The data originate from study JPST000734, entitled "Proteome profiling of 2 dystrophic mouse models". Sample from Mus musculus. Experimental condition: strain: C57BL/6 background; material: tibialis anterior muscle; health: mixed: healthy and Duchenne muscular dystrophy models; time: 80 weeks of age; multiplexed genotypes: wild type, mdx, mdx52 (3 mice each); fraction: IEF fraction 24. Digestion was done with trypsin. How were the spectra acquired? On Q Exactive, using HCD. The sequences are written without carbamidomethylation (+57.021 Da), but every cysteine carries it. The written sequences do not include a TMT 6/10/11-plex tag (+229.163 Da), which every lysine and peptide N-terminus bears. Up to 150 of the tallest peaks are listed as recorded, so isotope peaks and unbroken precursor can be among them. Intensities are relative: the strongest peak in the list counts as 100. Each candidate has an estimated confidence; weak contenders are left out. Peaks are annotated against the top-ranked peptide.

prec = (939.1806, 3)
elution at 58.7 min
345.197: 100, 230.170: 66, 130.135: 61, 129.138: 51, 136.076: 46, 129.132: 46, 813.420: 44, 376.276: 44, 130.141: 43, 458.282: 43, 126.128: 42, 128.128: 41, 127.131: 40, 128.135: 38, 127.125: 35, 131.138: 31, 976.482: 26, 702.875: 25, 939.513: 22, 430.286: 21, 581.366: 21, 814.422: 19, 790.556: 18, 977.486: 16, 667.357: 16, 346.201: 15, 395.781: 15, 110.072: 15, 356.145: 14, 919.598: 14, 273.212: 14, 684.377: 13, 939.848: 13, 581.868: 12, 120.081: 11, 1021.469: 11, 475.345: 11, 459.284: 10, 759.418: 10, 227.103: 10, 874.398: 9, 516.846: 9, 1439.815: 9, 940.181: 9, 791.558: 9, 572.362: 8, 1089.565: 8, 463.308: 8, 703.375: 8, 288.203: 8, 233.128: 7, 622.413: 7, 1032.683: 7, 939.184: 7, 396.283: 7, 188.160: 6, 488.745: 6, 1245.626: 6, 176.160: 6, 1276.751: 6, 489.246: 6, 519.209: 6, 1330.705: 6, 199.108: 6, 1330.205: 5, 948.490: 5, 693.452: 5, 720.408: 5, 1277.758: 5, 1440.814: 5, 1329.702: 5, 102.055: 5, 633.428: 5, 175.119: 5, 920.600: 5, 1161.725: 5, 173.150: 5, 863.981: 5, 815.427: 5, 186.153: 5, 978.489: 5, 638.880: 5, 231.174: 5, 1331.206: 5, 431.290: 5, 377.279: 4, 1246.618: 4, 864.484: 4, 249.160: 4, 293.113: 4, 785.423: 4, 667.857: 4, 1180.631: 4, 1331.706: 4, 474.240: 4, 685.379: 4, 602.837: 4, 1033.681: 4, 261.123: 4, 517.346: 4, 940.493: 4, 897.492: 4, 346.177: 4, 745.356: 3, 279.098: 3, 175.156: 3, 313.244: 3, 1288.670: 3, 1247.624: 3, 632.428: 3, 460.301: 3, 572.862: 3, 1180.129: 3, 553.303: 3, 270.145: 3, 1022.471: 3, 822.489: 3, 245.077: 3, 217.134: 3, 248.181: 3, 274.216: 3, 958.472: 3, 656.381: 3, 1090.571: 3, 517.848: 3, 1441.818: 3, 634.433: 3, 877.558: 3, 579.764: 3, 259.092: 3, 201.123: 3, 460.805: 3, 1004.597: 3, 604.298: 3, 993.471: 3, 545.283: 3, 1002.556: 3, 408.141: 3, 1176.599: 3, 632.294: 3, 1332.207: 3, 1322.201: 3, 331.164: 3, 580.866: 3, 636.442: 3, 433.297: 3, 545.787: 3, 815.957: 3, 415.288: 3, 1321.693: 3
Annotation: 102.055 imm(E), 126.128 tag reporter, 127.125 tag reporter, 127.131 tag reporter, 128.128 tag reporter, 128.135 tag reporter, 129.132 tag reporter, 129.138 tag reporter, 130.135 tag reporter, 130.141 tag reporter, 131.138 tag reporter, 136.076 imm(Y), 199.108 int PE-CO, 201.123 int LS, 227.103 int PE, 230.170 whole tag, 231.174 whole tag iso1, 245.077 int DE, 259.092 int EE, 279.098 int YD, 293.113 int EY, 345.197 b1, 346.201 b1 iso1, 356.145 int PEE, 376.276 y1, 377.279 y1 iso1, 395.781 y3^2, 396.283 y3^2 iso1, 408.141 int YDE, 415.288 int GK, 430.286 a2, 431.290 a2 iso1, 458.282 b2, 459.284 b2 iso1, 460.301 y4^2, 460.805 y4^2 iso1, 516.846 y5^2, 517.346 y5^2 iso1, 517.848 y5^2 iso2, 519.209 int PEEY, 572.362 y6-H2O^2, 572.862 y6-H2O^2 iso1, 581.366 y6^2, 581.868 y6^2 iso1, 632.294 int PEEYL, 638.880 y7^2, 656.381 a4, 684.377 b4, 685.379 b4 iso1, 720.408 y8^2, 785.423 a5, 790.556 y3, 791.558 y3 iso1, 813.420 b5, 814.422 b5 iso1, 815.427 b5 iso2, 863.981 y11^2, 864.484 y11^2 iso1, 919.598 y4, 920.600 y4 iso1, 939.184 precursor^3, 948.490 a6, 958.472 b6-H2O, 976.482 b6, 977.486 b6 iso1, 978.489 b6 iso2, 1032.683 y5, 1033.681 y5 iso1, 1089.565 b7, 1090.571 b7 iso1, 1161.725 y6, 1176.599 b8, 1245.626 b9-H2O, 1276.751 y7, 1277.758 y7 iso1, 1439.815 y8, 1440.814 y8 iso1, 1441.818 y8 iso2
Plausible peptides:
* DLPEEYLSSIYDEIEGKK, 99%
Chemical formula: C119[13C]12H206N23[15N]3O41; Mass error: +1.9 ppm; Matched intensity: 75%; Backbone bonds with an ion: 14 of 17; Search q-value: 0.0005; Protein: Brefeldin A-inhibited guanine nucleotide-exchange protein 2 (Arfgef2, A2A5R2); Residues: 816-833; Order not fixed by the main ion series: P3-E4, S9-I10, G16-K17